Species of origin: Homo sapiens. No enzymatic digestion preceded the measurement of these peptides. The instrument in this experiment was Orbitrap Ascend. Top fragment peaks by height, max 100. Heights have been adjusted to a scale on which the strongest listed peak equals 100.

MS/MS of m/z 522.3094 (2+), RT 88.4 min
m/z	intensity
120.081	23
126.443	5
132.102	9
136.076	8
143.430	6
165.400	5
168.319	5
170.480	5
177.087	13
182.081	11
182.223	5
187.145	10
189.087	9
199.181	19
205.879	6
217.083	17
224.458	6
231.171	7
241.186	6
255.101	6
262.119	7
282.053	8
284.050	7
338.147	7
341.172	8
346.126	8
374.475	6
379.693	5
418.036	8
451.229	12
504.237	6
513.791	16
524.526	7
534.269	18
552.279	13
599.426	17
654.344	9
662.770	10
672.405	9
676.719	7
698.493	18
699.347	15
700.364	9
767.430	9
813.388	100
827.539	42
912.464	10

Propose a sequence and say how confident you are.
SEEVVRLLV - 99%

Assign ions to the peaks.
y2 at 231.17 | y5 at 599.43 | y6 at 698.49 | y7 at 827.54 | b2 at 217.08 | b3 at 346.13 | b6 at 700.36 | a2 at 189.09 | precursor-NH3++ at 513.79
Another precursor seems to contribute: HEAITFNVI, 2+, precursor 522.28. Ions: y1 at 132.10 | b3 at 338.15 | b4 at 451.23 | b5 at 552.28 | b6 at 699.35 | b7 at 813.39 | b8 at 912.46